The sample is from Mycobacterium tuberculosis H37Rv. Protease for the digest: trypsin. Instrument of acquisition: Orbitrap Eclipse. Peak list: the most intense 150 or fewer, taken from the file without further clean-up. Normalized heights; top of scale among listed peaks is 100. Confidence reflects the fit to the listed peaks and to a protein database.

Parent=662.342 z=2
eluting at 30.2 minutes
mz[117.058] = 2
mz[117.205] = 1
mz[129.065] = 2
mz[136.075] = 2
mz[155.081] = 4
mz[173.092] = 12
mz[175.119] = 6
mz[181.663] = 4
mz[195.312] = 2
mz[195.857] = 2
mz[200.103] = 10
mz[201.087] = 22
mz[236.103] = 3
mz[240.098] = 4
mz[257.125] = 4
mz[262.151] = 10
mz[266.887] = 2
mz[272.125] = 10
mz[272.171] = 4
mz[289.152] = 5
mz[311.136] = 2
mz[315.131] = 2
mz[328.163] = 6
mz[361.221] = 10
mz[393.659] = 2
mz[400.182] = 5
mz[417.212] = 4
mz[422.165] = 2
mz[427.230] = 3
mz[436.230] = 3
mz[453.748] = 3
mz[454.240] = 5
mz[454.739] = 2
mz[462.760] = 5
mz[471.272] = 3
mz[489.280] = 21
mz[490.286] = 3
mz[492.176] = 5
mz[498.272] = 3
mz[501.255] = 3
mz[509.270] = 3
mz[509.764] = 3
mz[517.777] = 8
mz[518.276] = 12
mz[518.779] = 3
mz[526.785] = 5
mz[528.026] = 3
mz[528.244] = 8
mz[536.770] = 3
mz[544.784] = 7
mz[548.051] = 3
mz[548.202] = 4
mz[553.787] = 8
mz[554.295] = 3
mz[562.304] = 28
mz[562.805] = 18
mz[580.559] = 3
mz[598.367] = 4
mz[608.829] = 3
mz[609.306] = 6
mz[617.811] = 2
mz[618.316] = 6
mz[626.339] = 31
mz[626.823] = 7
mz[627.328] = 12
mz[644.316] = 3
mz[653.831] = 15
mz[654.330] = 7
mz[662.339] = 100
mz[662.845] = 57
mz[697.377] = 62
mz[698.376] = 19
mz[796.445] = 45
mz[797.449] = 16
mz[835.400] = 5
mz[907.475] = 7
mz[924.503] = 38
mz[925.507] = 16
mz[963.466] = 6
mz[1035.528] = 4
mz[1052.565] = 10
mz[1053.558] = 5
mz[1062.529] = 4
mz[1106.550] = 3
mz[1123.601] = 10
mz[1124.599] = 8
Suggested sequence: AEAQQVAHQVSR (prob. 99%)
Matched intensity: 85%; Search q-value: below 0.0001; Protein's organism: Mycobacterium tuberculosis; Order not fixed by the main ion series: none
Ion assignments: 173.092 a(2); 175.119 y(1); 200.103 internal AQ; 201.087 b(2); 257.125 internal QQ; 262.151 y(2); 272.125 b(3); 328.163 internal AQQ; 361.221 y(3); 400.182 b(4); 427.230 internal AQQV; 436.230 internal QVAH; 453.748 y(8)-H2O++; 454.240 y(8)-NH3++; 454.739 y(8)-NH3++ M+1; 462.760 y(8)++; 471.272 y(4)-H2O; 489.280 y(4); 490.286 y(4) M+1; 517.777 y(9)-H2O++; 518.276 y(9)-NH3++; 518.779 y(9)-NH3++ M+1; 526.785 y(9)++; 528.244 b(5); 553.787 y(10)-NH3++; 562.304 y(10)++; 562.805 y(10)++ M+1; 609.306 b(6)-H2O; 618.316 y(11)-NH3++; 626.339 y(5); 626.823 y(11)++; 653.831 precursor-NH3++; 654.330 precursor-NH3++ M+1; 662.339 precursor++; 662.845 precursor++ M+1; 697.377 y(6); 698.376 y(6) M+1; 796.445 y(7); 797.449 y(7) M+1; 835.400 b(8); 907.475 y(8)-NH3; 924.503 y(8); 925.507 y(8) M+1; 963.466 b(9); 1035.528 y(9)-NH3; 1052.565 y(9); 1062.529 b(10); 1123.601 y(10); 1124.599 y(10) M+1